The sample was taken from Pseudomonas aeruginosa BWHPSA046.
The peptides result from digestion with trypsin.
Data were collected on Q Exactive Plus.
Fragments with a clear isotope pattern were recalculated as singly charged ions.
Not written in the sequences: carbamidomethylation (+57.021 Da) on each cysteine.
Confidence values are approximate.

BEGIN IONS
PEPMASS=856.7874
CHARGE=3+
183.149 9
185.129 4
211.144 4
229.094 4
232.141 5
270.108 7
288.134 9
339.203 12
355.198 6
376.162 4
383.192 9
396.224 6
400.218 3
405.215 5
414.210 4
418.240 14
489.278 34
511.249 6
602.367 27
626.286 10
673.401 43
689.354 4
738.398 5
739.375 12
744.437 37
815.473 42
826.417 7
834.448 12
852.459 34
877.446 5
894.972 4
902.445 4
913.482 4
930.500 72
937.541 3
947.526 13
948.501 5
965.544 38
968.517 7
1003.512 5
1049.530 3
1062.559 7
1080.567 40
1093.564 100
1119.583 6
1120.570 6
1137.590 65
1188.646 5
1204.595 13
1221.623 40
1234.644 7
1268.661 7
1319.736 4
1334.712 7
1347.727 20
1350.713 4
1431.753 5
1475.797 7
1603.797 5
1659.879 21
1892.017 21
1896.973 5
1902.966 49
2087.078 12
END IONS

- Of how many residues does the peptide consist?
  The peptide is 24 residues long.

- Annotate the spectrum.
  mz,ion
232.141,y2
418.240,y4
489.278,y5
602.367,y6
673.401,y7
744.437,y8
815.473,y9
930.500,y10
1093.564,y11
1221.623,y12
1334.712,y13
1431.753,y14
1603.797,y16
414.210,b3
626.286,b5
739.375,b6
852.459,b7
965.544,b8
1080.567,b9
1137.590,b10
1234.644,b11
1347.727,b12
1475.797,b13
738.398,b13(2+)
877.446,b15(2+)
1119.583,b21(2+)
913.482,y10-17
1204.595,y12-17
834.448,b7-18
947.526,b8-18
1062.559,b9-18
1120.570,b10-17
937.541,a8
1319.736,a12
183.149,int PL-28
185.129,int AI
211.144,int PL
270.108,int DGP
339.203,int PLQ
383.192,int IDGP
396.224,int GPLQ
405.215,int LQY

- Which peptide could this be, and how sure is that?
  EQRPDLLIDGPLQYDAAAIASVGR (firm)

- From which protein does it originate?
  Phosphate acetyltransferase (pta, Q9I5A5), residues 602 to 625.

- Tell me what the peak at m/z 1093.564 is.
  It is y11 at m/z 1093.564: the last 11 residues (YDAAAIASVGR), charge 1+.